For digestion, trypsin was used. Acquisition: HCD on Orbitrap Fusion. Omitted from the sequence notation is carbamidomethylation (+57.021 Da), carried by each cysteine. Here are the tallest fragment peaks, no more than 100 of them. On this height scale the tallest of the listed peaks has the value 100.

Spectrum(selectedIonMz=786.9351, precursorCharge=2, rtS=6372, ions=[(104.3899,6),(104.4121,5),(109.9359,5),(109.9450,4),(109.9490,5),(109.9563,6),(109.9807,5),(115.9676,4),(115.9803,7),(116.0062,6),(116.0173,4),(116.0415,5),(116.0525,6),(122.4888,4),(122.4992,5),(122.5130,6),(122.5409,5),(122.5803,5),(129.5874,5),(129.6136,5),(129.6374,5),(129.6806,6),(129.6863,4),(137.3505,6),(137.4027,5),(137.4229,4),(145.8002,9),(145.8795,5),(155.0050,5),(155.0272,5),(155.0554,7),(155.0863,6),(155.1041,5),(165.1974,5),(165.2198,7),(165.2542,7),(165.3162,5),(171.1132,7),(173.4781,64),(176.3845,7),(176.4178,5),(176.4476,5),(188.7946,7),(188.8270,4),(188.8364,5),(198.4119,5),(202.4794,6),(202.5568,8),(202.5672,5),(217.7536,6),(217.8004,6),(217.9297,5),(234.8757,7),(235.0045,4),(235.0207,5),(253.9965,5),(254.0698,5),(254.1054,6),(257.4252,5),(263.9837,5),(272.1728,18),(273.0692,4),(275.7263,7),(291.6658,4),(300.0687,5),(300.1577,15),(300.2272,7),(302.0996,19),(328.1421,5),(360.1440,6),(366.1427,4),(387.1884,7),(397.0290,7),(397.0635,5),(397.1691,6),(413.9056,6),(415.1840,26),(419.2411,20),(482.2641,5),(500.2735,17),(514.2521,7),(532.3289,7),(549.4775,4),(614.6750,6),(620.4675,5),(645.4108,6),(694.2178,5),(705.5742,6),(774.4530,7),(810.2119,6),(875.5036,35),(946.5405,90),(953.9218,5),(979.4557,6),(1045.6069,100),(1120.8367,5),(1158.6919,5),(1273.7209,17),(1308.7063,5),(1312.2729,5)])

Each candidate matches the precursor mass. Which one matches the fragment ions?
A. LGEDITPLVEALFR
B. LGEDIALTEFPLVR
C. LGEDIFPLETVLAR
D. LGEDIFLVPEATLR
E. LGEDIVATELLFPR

Option E. The b and y ion matches total 6 for A, 6 for B, 6 for C, 6 for D and 13 for E.

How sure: confident, 99%
Labelled peaks:
171.1132	b2
272.1728	y2
300.1577	b3
302.0996	int GED
387.1884	a4
397.1691	b4-H2O
415.1840	b4
419.2411	y3
532.3289	y4
645.4108	y5
774.4530	y6
875.5036	y7
946.5405	y8
1045.6069	y9
1158.6919	y10
1273.7209	y11